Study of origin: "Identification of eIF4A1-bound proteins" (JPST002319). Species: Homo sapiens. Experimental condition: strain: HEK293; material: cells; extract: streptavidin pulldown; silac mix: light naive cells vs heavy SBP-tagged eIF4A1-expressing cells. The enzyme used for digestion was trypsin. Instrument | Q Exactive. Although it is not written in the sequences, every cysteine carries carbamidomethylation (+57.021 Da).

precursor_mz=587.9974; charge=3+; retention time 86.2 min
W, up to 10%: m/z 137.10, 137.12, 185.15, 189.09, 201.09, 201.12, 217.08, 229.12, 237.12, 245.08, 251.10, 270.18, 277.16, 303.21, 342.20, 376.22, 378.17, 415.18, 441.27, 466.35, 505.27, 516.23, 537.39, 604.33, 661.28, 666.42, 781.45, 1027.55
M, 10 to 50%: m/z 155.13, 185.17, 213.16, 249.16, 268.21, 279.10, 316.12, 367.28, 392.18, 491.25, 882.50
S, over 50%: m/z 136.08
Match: VILDYLYTDEAVVIK(+8.01), probability 0.99
Molecular formula: C77[13C]6H132N14[15N]2O25
Calculated monoisotopic mass: 1760.9692 Da
Share of listed intensity explained: 88%
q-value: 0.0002
Measured neutral mass: 1760.970 Da
Fragment assignments: imm Y = 136.08 | y1-H2O = 137.12 | y1 = 155.13 | a2 = 185.17 | internal TD-CO = 189.09 | internal EA = 201.09 | internal LD-CO = 201.12 | b2 = 213.16 | internal TD = 217.08 | internal LD = 229.12 | internal DE = 245.08 | internal YL-CO = 249.16 | internal DY-CO = 251.10 | y2 = 268.21 | internal AVV = 270.18 | internal YL = 277.16 | internal DY = 279.10 | internal DEA = 316.12 | internal ILD = 342.20 | y3 = 367.28 | internal LDY = 392.18 | internal DEAV = 415.18 | b4 = 441.27 | y4 = 466.35 | internal ILDY = 505.27 | y5 = 537.39 | b5 = 604.33 | y6 = 666.42 | y7 = 781.45 | y8 = 882.50 | y9-H2O = 1027.55